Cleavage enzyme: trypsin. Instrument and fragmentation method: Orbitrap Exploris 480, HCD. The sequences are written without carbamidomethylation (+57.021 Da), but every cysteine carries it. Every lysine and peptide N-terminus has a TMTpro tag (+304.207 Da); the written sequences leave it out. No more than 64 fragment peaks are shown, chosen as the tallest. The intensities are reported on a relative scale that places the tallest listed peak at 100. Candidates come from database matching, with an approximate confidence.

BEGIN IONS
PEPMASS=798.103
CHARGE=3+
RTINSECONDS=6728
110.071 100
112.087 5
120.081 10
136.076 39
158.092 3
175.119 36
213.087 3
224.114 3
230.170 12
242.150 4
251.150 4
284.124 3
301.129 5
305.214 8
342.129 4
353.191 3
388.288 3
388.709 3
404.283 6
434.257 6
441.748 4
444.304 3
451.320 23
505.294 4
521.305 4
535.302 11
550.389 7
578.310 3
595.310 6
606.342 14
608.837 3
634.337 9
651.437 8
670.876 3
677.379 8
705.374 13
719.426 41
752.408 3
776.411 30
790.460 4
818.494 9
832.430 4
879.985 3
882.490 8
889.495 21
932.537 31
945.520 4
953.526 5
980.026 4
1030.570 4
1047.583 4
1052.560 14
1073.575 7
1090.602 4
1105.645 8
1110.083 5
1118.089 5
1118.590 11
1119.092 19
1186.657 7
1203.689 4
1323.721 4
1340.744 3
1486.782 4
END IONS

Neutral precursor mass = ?
The calculation (m/z − 1.00728) × 3 returns 2391.287 Da.

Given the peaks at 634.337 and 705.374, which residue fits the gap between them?
The step is 71.037; alanine (A) has residue mass 71.037 and matches it.

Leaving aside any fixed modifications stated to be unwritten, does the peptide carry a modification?
No, none to report.

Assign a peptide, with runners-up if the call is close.
EAEAAIYHLQLFEELRR [0.99]

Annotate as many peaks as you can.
{"y1": 175.12, "y3": 444.30, "y8": 1090.60, "y9": 1203.69, "y10": 1340.74, "y10++": 670.88, "y11++": 752.41, "y14++": 879.99, "y16++": 980.03, "b1": 434.26, "b2": 505.29, "b3": 634.34, "b4": 705.37, "b5": 776.41, "b6": 889.50, "b7": 1052.56, "b8++": 595.31, "y1-NH3": 158.09, "y6-NH3": 832.43, "y7-NH3": 945.52, "y8-NH3": 1073.58, "y9-NH3": 1186.66, "y10-NH3": 1323.72, "y11-NH3": 1486.78, "a3": 606.34, "a4": 677.38, "LQ internal": 242.15, "HL internal": 251.15, "YH internal": 301.13, "imm H": 110.07, "imm R-NH3": 112.09, "imm F": 120.08, "imm Y": 136.08, "tag ion": 305.21}
Likely co-fragmented peptide: VSLDVNHFAPDELTVK [z=3] - y1 451.32, y2 550.39, y3 651.44, b4 719.43, b5 818.49, b6 932.54, y7 1105.65